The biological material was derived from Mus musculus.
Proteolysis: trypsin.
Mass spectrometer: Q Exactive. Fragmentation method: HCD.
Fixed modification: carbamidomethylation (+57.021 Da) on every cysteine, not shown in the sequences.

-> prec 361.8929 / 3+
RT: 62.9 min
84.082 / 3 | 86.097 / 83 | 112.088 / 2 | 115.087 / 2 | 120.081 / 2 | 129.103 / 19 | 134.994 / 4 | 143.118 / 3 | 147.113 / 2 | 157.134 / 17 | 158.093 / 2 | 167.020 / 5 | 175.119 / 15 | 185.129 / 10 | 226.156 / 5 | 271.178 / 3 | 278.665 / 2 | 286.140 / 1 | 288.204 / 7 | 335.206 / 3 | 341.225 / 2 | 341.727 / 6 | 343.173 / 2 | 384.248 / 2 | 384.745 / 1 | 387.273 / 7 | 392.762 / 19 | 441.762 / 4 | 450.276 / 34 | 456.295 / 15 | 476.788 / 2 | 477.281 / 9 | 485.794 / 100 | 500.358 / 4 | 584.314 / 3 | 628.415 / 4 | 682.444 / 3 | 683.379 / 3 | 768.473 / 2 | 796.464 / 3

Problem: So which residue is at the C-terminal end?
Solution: R, that is, arginine.

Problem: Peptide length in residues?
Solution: Residues: 9.

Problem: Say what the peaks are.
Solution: 175.119 y1 +R | 288.204 y2 +L | 387.273 y3 +V | 500.358 y4 +L | 628.415 y5 +Q | 392.762 y6++ +R | 450.276 y7++ +D | 485.794 y8++ +A | 185.129 b2 +LA | 584.314 b5 +DRQ | 796.464 b7 +LV | 158.093 y1-NH3 | 271.178 y2-NH3 | 384.248 y6-NH3++ | 441.762 y7-NH3++ | 476.788 y8-H2O++ | 477.281 y8-NH3++ | 157.134 a2 | 768.473 a7 | 343.173 int(ADR) | 86.097 Imm-L/I | 112.088 Imm-R-NH3

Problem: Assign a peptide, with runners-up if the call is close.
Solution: LADRQLVLR
Probability correct: 0.99

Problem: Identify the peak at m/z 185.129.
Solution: The ion observed at m/z 185.129 is b2. It represents the first 2 residues (LA), charge 1+.

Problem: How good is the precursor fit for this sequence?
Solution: Computed m/z 361.8926, giving +0.8 ppm error.

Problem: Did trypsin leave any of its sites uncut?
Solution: Cleavage was missed after R4, for a total of 1.